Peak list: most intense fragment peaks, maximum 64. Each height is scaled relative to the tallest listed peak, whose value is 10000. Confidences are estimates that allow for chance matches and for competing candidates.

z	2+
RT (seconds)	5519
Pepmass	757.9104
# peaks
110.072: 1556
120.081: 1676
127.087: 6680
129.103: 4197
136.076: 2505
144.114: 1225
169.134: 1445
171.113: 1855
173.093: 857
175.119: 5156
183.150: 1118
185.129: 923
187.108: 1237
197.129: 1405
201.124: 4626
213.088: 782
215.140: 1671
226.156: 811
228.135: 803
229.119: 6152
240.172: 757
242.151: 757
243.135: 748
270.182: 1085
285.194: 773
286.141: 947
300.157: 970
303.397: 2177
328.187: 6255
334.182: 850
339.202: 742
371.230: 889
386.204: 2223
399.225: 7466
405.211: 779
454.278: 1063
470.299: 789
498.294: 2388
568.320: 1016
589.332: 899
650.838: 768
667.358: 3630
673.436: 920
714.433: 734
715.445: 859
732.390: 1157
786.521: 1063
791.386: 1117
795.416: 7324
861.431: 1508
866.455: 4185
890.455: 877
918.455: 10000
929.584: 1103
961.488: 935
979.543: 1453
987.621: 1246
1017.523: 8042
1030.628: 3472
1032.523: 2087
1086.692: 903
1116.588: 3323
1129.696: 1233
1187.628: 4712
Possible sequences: {"DLVAVVGEE[Methyl]ALTER": "85%"}
Mods: methylation on E9
Precursor mass error: +4.9 ppm
Matched intensity: 50%
Bonds covered: 10 of 13
From protein: A-type ATP synthase subunit B (atpB, Q6LYE6)
Species: Methanococcus maripaludis
Neutral mass: 1513.806 Da
Order taken from the database: D1-L2, A10-L11, T12-E13
What each peak is:
918.455	y8
1017.523	y9
399.225	b4
328.187	b3
229.119	b2
175.119	y1
1187.628	y11
201.124	a2
1116.588	y10
498.294	b5
171.113	int. VA
215.140	int. LT
861.431	y7
197.129	int. LT-18
732.390	y6
270.182	int. VAV
286.141	int. VGE
185.129	int. AL
589.332	y5
371.230	a4
470.299	a5
405.211	y3

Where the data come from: Organism(s): Methanococcus maripaludis. The sample: strain: JJ (DSM 2067); genome: CP026606; material: cells; medium: McSe medium. Proteins were digested with trypsin. Instrument: Q Exactive (fragmentation by HCD).